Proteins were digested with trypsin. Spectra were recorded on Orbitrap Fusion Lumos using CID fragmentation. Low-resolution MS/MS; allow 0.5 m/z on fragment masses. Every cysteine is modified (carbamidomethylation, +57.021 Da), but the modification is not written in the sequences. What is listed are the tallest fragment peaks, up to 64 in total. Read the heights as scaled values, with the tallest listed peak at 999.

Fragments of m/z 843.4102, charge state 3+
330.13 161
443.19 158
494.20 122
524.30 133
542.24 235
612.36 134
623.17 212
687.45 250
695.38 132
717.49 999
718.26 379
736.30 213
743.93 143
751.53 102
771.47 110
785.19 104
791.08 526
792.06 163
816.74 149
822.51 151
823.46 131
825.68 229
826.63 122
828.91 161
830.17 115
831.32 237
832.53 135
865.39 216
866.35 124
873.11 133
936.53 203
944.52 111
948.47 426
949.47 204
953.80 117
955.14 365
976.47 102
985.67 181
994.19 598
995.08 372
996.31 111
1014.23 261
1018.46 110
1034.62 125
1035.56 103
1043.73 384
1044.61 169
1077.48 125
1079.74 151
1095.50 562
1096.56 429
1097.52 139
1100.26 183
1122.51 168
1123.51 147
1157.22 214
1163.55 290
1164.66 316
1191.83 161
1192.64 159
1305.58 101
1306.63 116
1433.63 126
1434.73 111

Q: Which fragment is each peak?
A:
494.20 y4
623.17 y5 +E
736.30 y6 +L
865.39 y7 +E
1122.51 y9 +QE
612.36 y10^2+ +T
1433.63 y12 +PL
717.49 y12^2+
791.08 y13^2+ +F
936.53 y15^2+ +QY
994.19 y16^2+ +D
1043.73 y17^2+ +V
1100.26 y18^2+ +L
330.13 b3 +SEL
443.19 b4 +L
542.24 b5 +V
948.47 b8 +DQY
1095.50 b9 +F
1305.58 b11 +PL
1018.46 b17^2+
1191.83 b20^2+ +M[+15.9949]EA
1034.62 y17-18^2+
524.30 b5-18
1077.48 b9-18
944.52 b16-18^2+
866.35 y7 iso1
949.47 b8 iso1
1096.56 b9 iso1
1123.51 y9 iso1
1434.73 y12 iso1

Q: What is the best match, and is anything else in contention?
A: SELLVDQYFPLTQEELEM[+15.9949]EAK (firm)